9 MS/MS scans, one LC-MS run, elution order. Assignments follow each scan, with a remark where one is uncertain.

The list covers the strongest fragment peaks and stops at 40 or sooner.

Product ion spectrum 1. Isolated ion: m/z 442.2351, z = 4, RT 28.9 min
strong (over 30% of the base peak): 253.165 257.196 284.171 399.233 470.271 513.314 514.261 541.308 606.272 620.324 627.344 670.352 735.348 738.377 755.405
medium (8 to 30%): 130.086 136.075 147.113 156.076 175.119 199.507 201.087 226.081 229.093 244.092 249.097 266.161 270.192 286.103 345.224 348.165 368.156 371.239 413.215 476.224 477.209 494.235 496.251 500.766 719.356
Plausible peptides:
1. LREAAENNLQITEHK [very high, 99%]
Precursor mass error: -0.3 ppm | Backbone bonds with an ion: 11 of 14
Peak labels: 130.086 (y1-17), 147.113 (y1), 201.087 (internal EA), 226.081 (internal EN-18), 229.093 (internal NN), 244.092 (internal EN), 253.165 (b2-17), 266.161 (y2-18), 270.192 (b2), 284.171 (y2), 368.156 (internal TEH), 371.239 (a3), 399.233 (b3), 413.215 (y3), 470.271 (b4), 496.251 (y4-18), 513.314 (a5), 514.261 (y4), 541.308 (b5), 627.344 (y5), 670.352 (b6), 738.377 (y6-17), 755.405 (y6)

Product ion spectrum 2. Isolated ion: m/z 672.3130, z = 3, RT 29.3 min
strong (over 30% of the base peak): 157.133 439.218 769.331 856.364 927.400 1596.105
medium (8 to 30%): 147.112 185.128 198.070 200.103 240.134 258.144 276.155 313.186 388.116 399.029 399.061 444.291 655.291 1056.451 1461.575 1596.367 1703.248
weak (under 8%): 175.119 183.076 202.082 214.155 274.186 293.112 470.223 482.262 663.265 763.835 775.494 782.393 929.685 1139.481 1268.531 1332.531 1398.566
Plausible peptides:
1. IAQIKEEM[Oxidation]EASNSEYEK [very high, 99%]
Precursor mass error: -1.5 ppm | Backbone bonds with an ion: 12 of 16
Peak labels: 147.112 (y1), 157.133 (a2), 185.128 (b2), 200.103 (internal AQ), 202.082 (internal SN), 258.144 (y2-18), 276.155 (y2), 293.112 (internal EY), 313.186 (b3), 439.218 (y3), 655.291 (y5), 769.331 (y6), 856.364 (y7), 927.400 (y8), 1056.451 (y9), 1139.481 (y10-64), 1268.531 (y11-64), 1332.531 (y11), 1461.575 (y12)

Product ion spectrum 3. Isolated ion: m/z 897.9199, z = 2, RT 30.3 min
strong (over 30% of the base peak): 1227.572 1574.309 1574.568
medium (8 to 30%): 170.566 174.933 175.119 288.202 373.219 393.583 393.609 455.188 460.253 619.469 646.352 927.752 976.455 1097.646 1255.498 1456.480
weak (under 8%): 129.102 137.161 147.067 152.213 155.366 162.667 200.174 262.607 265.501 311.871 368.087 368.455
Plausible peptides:
1. [Gln->pyro-Glu]-QTNQLNHQSDSVSPTR [high, 90%]
Precursor mass error: -2.2 ppm | Backbone bonds with an ion: 6 of 15
Peak labels: 175.119 (y1), 373.219 (y3), 455.188 (b4), 460.253 (y4), 646.352 (y6), 1227.572 (y11)

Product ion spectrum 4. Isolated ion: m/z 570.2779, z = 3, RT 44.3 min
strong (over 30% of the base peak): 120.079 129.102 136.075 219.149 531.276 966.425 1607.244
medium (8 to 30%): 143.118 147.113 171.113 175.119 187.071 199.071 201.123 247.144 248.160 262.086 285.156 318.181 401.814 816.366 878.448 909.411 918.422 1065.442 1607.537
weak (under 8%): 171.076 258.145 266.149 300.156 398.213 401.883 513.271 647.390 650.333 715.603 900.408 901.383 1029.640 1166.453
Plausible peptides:
1. VFAVNM[Oxidation]IGNSEPGETK [high, 90%]
Precursor mass error: -1.1 ppm | Backbone bonds with an ion: 6 of 15
Peak labels: 120.079 (imm. F), 129.102 (y1-18), 143.118 (internal AV-28), 147.113 (y1), 171.113 (internal AV), 187.071 (internal GE), 219.149 (a2), 247.144 (b2), 248.160 (y2), 262.086 (internal NM[Oxidation]), 285.156 (internal AVN), 318.181 (b3), 513.271 (y5-18), 531.276 (y5), 900.408 (y9-18), 901.383 (y9-17), 918.422 (y9)

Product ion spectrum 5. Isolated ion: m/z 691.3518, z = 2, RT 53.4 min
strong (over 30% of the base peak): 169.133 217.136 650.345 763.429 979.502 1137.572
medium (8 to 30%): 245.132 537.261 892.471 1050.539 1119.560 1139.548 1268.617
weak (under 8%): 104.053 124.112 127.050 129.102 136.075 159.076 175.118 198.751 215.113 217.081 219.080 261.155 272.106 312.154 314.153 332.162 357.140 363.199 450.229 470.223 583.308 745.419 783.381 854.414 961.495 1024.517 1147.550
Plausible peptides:
1. LMSASEILSSTSR [very high, 99%]
Precursor mass error: -2.0 ppm | Backbone bonds with an ion: 11 of 12
Peak labels: 104.053 (imm. M), 159.076 (internal SA), 175.118 (y1), 217.081 (internal SE), 217.136 (a2), 219.080 (internal MS), 245.132 (b2), 314.153 (b3-18), 332.162 (b3), 363.199 (y3), 450.229 (y4), 537.261 (y5), 650.345 (y6), 745.419 (y7-18), 763.429 (y7), 892.471 (y8), 961.495 (y9-18), 979.502 (y9), 1050.539 (y10), 1119.560 (y11-18), 1137.572 (y11), 1268.617 (y12)

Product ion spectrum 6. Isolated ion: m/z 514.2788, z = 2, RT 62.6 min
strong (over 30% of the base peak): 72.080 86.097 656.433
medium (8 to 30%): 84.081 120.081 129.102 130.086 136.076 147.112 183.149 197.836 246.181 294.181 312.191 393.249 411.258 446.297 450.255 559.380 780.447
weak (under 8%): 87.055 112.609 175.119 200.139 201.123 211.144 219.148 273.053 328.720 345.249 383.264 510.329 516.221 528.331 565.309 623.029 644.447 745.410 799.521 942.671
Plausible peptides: no peptide assigned

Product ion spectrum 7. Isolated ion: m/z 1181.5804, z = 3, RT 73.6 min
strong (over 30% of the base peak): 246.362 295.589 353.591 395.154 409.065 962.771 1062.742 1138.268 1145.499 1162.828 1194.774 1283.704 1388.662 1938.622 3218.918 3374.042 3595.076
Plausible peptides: unknown

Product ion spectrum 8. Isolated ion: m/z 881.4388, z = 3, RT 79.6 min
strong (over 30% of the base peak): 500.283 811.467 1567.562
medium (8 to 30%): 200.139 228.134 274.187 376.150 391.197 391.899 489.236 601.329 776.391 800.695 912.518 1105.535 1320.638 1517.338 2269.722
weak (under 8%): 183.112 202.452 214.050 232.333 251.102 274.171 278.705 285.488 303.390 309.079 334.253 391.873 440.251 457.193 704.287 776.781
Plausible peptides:
1. QVYIPYDLMVTDYETPITPEVR [high, 90%]
Precursor mass error: -1.5 ppm | Backbone bonds with an ion: 7 of 21
Peak labels: 200.139 (a2), 228.134 (b2), 274.187 (y2), 376.150 (internal PYD), 391.197 (b3), 489.236 (internal IPYD), 500.283 (y4), 601.329 (b5), 811.467 (y7), 912.518 (y8), 1105.535 (b9-18)

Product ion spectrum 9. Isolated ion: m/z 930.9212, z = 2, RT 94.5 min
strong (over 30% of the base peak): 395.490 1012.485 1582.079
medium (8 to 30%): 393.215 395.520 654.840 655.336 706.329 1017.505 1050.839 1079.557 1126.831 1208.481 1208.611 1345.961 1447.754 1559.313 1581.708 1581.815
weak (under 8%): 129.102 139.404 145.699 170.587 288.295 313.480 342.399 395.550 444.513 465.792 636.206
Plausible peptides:
1. C[Carbamidomethyl]SFGNSPVEEVFWFR [low, 60%]
Peak labels: 636.206 (b6-17), 655.336 (y4), 1012.485 (y7), 1208.611 (y9)

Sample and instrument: The analysed material came from Schistosoma mansoni. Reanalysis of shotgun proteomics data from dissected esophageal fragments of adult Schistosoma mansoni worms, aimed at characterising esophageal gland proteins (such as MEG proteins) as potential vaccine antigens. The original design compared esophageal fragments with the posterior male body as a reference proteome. Conditions of this sample: material: esophageal fragment of adult worm; time: adult, 45 days after mouse infection. The protease used was trypsin. Instrument | Q Exactive HF.